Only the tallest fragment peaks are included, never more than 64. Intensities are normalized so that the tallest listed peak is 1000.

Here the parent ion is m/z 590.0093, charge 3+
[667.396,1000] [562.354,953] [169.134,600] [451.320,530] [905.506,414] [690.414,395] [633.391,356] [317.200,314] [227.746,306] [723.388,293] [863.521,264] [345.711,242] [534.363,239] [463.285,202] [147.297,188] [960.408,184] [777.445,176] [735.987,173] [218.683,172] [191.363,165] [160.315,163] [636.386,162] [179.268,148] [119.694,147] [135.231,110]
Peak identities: y1 +K[+304.2071] 451.32 | y3 +SE 667.40 | y5 +PV 863.52 | b2 +[+304.2071]-TG 463.29 | b3 +V 562.35 | b4 +A 633.39 | b5 +G 690.41 | b6 +S 777.45 | b7 +Q 905.51 | a3 534.36
Proposed sequence: [+304.2071]-TGVAGSQPVSEK[+304.2071]
Confidence: 99%
Lower-ranked matches: none found
Modifications: a TMTpro tag on the N-terminus and a TMTpro tag on K12 | Elemental formula: C64[13C]14H132N16[15N]4O25 | Calculated monoisotopic mass: 1767.0024 Da | Intensity explained: 57% | Protein match: Vesicle transport protein USE1 (USE1, Q9NZ43) | Residues: 141-152 | Protein's organism: Homo sapiens

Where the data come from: organism=Homo sapiens. Conditions of this sample: material: cells. Enzyme: trypsin. Frag. method: HCD.